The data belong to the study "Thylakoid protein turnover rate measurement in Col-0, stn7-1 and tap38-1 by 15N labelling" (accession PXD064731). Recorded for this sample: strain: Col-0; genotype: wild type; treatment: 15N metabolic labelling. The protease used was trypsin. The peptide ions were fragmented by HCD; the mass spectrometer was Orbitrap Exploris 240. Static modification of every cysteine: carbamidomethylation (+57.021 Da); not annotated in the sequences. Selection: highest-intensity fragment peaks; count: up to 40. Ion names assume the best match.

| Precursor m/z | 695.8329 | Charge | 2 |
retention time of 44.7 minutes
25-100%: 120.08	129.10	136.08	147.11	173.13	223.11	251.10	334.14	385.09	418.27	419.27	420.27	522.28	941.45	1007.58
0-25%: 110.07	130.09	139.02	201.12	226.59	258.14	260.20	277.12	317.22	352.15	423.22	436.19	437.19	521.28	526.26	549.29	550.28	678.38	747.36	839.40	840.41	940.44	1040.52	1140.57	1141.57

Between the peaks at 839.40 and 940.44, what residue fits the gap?
Here the gap is 101.04, a match for threonine (T) with its residue mass of 101.05.

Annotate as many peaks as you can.
- 147.11: y1 +K
- 423.22: y3 +FQ(deam)
- 839.40: y7
- 940.44: y8 +T
- 1140.57: y10 +TV
- 251.10: b2 +SY
- 352.15: b3 +T
- 129.10: y1-H2O
- 130.09: y1-NH3
- 258.14: y2-H2O
- 334.14: b3-H2O
- 223.11: a2
- 120.08: Imm-F
- 136.08: Imm-Y

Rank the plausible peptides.
SYTVTGVEMFQ(deam)K, 0.98

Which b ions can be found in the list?
b2 and b3.

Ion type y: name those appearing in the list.
y1, y3, y7, y8 and y10.

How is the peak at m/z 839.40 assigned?
The ion observed at m/z 839.40 is y7. It represents the last 7 residues (GVEMFQK), charge 1+.